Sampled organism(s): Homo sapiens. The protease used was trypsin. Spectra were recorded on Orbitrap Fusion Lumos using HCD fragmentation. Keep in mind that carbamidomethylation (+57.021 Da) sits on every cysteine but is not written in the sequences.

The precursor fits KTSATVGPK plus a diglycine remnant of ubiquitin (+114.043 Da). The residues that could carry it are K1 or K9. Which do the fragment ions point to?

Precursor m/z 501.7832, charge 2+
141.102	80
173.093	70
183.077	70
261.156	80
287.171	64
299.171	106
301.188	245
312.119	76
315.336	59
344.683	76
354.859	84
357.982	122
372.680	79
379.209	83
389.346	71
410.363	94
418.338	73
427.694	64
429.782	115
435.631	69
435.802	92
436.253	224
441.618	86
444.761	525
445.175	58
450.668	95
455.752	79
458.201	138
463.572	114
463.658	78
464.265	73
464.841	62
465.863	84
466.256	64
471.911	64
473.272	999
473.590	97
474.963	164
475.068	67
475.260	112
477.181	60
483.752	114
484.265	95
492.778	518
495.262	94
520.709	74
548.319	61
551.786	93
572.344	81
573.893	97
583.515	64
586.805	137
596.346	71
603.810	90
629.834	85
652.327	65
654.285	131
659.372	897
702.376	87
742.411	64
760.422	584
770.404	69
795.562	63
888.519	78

With the modification at K1, the peptide reads K[GG]TSATVGPK. The ion evidence from y3 at 301.188, y7 at 659.372 and y8 at 760.422 matches a modified K1 and not a modification on K9.

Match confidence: almost certain
Peak identities: {"y3": 301.188, "prec-H2O++": 492.778, "y6": 572.344, "y7": 659.372, "b6": 702.376, "y8-H2O": 742.411, "y8": 760.422}